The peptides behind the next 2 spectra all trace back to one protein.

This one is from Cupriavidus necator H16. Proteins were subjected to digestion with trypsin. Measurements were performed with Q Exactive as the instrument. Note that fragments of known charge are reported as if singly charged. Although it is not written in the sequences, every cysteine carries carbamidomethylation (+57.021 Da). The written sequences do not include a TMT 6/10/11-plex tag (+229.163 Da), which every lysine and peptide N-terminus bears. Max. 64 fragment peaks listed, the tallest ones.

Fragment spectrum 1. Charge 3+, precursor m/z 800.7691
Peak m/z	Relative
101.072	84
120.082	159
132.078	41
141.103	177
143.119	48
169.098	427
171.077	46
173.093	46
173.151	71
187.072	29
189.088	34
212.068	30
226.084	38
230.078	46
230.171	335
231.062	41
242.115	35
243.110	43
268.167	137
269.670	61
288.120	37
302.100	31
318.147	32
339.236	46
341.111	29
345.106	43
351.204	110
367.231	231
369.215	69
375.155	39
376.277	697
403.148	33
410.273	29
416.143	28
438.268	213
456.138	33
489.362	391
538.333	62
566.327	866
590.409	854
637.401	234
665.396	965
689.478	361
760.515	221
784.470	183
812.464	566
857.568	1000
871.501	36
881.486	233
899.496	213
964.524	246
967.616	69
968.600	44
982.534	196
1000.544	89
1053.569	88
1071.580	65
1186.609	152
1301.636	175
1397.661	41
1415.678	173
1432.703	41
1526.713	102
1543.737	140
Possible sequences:
  HAQVFSTADDNQPAVTIK: confident, 99%
Peaks accounted for: 376.28 [y_1], 489.36 [y_2], 590.41 [y_3], 689.48 [y_4], 760.52 [y_5], 857.57 [y_6], 367.23 [b_1], 438.27 [b_2], 566.33 [b_3], 665.40 [b_4], 812.46 [b_5], 899.50 [b_6], 1000.54 [b_7], 1071.58 [b_8], 1186.61 [b_9], 1301.64 [b_10], 1415.68 [b_11], 1543.74 [b_12], 967.62 [y_7-H2O], 968.60 [y_7-NH3], 881.49 [b_6-H2O], 982.53 [b_7-H2O], 1053.57 [b_8-H2O], 1397.66 [b_11-H2O], 1526.71 [b_12-NH3], 339.24 [a_1], 410.27 [a_2], 538.33 [a_3], 637.40 [a_4], 784.47 [a_5], 871.50 [a_6], 141.10 [internal PA-CO], 169.10 [internal PA], 171.08 [internal ST-H2O], 173.09 [internal TA], 187.07 [internal AD], 189.09 [internal ST], 230.08 [internal DN], 231.06 [internal DD], 243.11 [internal NQ], 268.17 [internal PAV], 288.12 [internal TAD], 302.10 [internal ADD], 345.11 [internal DDN], 369.22 [internal PAVT], 375.16 [internal STAD], 403.15 [internal TADD], 416.14 [internal ADDN], 101.07 [Q immonium], 120.08 [F immonium], 230.17 [tag ion]

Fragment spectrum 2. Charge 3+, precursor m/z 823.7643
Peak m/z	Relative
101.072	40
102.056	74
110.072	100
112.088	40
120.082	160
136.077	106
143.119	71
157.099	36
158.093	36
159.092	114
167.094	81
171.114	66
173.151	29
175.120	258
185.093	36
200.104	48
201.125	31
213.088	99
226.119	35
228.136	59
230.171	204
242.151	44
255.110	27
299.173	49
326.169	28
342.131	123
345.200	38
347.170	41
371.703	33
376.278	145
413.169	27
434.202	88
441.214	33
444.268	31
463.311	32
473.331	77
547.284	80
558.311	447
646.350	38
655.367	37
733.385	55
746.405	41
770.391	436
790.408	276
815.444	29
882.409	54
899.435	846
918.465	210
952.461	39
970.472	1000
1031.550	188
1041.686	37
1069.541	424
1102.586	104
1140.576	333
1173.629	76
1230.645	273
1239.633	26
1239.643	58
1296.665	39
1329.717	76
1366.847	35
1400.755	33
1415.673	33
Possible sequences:
  DVNPDEAVAVGAAIQGSVLSGDR: confident, 99%
Peaks accounted for: 175.12 [y_1], 347.17 [y_3], 434.20 [y_4], 547.28 [y_5], 646.35 [y_6], 733.39 [y_7], 790.41 [y_8], 918.47 [y_9], 1031.55 [y_10], 1102.59 [y_11], 1173.63 [y_12], 1230.65 [y_13], 1329.72 [y_14], 1400.76 [y_15], 345.20 [b_1], 444.27 [b_2], 558.31 [b_3], 655.37 [b_4], 770.39 [b_5], 899.44 [b_6], 970.47 [b_7], 1069.54 [b_8], 1140.58 [b_9], 1239.64 [b_10], 1296.67 [b_11], 158.09 [y_1-NH3], 882.41 [b_6-NH3], 952.46 [b_7-H2O], 143.12 [internal AV-CO], 157.10 [internal VG], 171.11 [internal AV], 185.09 [internal PD-CO], 200.10 [internal GAA], 201.13 [internal LS], 213.09 [internal PD], 228.14 [internal AVG], 242.15 [internal IQ], 299.17 [internal IQG], 342.13 [internal PDE], 413.17 [internal PDEA], 101.07 [Q immonium], 102.06 [E immonium], 112.09 [R-NH3 immonium], 230.17 [tag ion]

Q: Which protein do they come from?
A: Chaperone protein DnaK (dnaK, Q0K757).

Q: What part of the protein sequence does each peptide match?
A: DVNPDEAVAVGAAIQGSVLSGDR (365-387), HAQVFSTADDNQPAVTIK (423-440).

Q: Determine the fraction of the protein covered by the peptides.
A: 41 of 650 residues (6%).